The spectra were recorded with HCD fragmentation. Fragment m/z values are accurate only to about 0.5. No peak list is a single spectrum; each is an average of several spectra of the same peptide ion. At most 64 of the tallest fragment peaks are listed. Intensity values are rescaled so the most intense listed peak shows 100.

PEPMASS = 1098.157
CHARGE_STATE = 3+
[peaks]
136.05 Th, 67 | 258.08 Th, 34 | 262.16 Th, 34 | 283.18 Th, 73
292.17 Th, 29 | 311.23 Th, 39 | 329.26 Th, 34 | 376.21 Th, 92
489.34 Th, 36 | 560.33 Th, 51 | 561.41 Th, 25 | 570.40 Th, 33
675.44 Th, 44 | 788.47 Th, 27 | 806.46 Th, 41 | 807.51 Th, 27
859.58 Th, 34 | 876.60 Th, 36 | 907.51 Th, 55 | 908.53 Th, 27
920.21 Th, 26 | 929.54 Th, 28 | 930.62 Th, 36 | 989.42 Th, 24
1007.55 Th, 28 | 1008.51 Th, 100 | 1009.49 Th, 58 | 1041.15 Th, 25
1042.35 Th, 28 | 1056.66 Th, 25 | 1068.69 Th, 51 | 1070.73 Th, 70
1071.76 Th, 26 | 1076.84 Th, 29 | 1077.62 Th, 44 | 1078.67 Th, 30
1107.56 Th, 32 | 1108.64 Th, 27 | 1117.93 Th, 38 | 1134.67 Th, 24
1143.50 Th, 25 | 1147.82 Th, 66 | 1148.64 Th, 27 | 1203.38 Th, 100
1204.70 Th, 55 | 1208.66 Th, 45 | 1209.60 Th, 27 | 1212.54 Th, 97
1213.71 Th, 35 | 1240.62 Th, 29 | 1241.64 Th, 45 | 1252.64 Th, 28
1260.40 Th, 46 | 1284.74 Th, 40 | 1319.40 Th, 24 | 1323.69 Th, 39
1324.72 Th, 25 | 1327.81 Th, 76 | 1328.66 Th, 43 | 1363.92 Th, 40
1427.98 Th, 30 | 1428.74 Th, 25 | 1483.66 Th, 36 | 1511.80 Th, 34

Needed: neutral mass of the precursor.
3291.449 Da, from (m/z − 1.00728) × 3.

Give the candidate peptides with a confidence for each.
1. FYQEASC(cam)LGRPAGTGADGMDTVTTMDAINDK - near certain

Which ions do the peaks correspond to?
136.05 -> imm. Y, 262.16 -> y2, 283.18 -> a2, 311.23 -> b2, 376.21 -> y3, 489.34 -> y4, 560.33 -> y5, 561.41 -> y5 M+1, 675.44 -> y6, 788.47 -> y7-H2O, 806.46 -> y7, 807.51 -> y7 M+1, 907.51 -> y8, 908.53 -> y8 M+1, 920.21 -> b18(2+), 1008.51 -> y9, 1009.49 -> y9 M+1, 1041.15 -> y21(2+), 1056.66 -> b9, 1107.56 -> y10, 1108.64 -> y10 M+1, 1147.82 -> y23(2+), 1208.66 -> y11, 1209.60 -> y11 M+1, 1212.54 -> b10, 1213.71 -> b10 M+1, 1323.69 -> y12, 1324.72 -> y12 M+1, 1327.81 -> y26(2+), 1427.98 -> y28(2+), 1511.80 -> y14

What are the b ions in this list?
b2, b9, b10 and b18.

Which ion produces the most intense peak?
Assignment for m/z 1008.51: y9, i.e. the last 9 residues (TTMDAINDK), charge 1+.

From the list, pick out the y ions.
y2, y3, y4, y5, y6, y7, y8, y9, y10, y11, y12, y14, y21, y23, y26 and y28.